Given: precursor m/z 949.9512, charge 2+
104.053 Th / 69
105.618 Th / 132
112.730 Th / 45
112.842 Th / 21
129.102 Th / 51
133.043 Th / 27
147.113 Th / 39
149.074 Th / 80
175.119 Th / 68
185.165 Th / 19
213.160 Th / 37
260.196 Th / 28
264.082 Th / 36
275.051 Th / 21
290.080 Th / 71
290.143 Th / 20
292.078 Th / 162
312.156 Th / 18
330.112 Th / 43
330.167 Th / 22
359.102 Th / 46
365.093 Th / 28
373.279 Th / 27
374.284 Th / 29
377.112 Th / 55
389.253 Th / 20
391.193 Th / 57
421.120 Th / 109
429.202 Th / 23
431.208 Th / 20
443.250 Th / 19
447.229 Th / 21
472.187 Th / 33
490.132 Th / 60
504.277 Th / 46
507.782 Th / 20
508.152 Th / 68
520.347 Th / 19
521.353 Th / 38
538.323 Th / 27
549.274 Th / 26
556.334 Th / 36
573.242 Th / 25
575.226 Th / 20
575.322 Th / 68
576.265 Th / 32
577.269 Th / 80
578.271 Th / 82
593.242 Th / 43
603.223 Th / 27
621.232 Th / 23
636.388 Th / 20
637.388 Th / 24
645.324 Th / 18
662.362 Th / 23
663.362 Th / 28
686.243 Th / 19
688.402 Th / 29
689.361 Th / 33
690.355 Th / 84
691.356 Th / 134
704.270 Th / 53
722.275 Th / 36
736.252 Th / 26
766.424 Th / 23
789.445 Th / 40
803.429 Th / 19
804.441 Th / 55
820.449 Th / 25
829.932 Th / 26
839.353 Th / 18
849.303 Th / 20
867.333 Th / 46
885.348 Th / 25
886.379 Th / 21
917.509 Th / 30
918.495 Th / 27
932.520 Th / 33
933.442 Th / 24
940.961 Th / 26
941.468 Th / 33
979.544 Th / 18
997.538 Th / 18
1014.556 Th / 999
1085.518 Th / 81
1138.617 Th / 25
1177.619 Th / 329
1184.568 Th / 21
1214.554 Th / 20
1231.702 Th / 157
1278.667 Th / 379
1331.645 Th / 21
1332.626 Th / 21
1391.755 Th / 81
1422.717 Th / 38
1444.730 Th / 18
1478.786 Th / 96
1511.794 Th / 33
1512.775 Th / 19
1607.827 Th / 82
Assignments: 104.05 imm M, 133.04 imm C(cam), 175.12 y1, 264.08 a2, 290.08 int. C[Carbamidomethyl]E, 290.14 y2, 292.08 b2, 312.16 int. ESL-18, 330.17 int. ESL, 359.10 int. C[Carbamidomethyl]ES-18, 377.11 int. C[Carbamidomethyl]ES, 391.19 y3, 421.12 b3, 504.28 y4, 507.78 y9(2+), 508.15 b4, 593.24 a5, 603.22 b5-18, 621.23 b5, 688.40 y6, 704.27 b6-18, 789.45 y7, 867.33 b7-18, 885.35 b7, 917.51 y8, 997.54 y9-17, 1014.56 y9, 1177.62 y10, 1278.67 y11, 1391.76 y12, 1478.79 y13, 1607.83 y14
Candidate: MC[Carbamidomethyl]ESLTYPQTLALTDR
Conf.: 0.99
Competing matches: none
Mods: carbamidomethylation on C2 | Theoretical neutral mass: 1897.8914 Da | Precursor error: -1.9 ppm | Share of listed intensity explained: 56% | Bonds covered: 13 of 15 | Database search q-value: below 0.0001

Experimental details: Protease used: trypsin. Spectra were acquired by HCD fragmentation; the instrument was Orbitrap Exploris 480.